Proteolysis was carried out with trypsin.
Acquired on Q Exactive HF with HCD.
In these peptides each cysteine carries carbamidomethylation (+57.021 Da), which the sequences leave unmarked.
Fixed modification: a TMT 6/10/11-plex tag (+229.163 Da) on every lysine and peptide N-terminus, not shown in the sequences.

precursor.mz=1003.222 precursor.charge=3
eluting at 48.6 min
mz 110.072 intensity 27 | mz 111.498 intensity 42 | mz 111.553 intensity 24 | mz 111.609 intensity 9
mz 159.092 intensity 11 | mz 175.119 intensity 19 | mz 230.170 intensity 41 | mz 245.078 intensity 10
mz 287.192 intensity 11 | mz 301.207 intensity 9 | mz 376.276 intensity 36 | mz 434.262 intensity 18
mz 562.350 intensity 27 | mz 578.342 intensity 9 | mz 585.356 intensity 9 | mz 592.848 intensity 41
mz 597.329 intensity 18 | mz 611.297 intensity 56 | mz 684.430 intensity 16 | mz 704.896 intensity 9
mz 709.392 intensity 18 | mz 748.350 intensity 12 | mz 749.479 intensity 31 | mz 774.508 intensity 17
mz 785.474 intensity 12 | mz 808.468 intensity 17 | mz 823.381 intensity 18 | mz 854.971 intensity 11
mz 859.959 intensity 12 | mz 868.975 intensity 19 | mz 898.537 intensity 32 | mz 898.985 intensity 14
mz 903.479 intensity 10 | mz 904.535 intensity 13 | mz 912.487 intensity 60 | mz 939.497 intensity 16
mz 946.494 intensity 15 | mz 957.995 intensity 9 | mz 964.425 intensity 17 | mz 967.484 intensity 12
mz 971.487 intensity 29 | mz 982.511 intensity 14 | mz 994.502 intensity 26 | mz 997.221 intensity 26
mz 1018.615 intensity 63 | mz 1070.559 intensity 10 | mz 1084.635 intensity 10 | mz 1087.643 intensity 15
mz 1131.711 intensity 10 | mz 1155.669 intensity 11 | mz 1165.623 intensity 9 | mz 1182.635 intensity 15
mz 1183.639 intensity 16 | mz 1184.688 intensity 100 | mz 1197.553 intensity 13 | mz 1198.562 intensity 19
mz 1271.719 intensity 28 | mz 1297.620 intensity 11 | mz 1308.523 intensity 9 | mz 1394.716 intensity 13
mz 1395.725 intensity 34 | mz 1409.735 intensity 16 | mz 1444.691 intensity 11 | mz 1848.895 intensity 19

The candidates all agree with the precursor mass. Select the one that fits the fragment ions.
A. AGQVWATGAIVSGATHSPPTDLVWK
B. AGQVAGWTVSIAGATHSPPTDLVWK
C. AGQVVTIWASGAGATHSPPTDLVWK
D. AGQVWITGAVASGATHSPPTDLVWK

AGQVVTIWASGAGATHSPPTDLVWK, listed as C. b and y ions matched: 12 for A, 13 for B, 17 for C and 12 for D.

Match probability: 0.99
Fragment assignments:
110.072	imm H
159.092	imm W
230.170	tag ion
301.207	b1
376.276	y1
562.350	y2
585.356	b4
592.848	y8(2+)
684.430	b5
704.896	y10(2+)
774.508	y4
785.474	b6
854.971	y14(2+)
859.959	b16-18(2+)
868.975	b16(2+)
903.479	b17-18(2+)
912.487	b17(2+)
997.221	precursor-18(3+)
1084.635	b8
1087.643	y7
1155.669	b9
1184.688	y8
1271.719	y9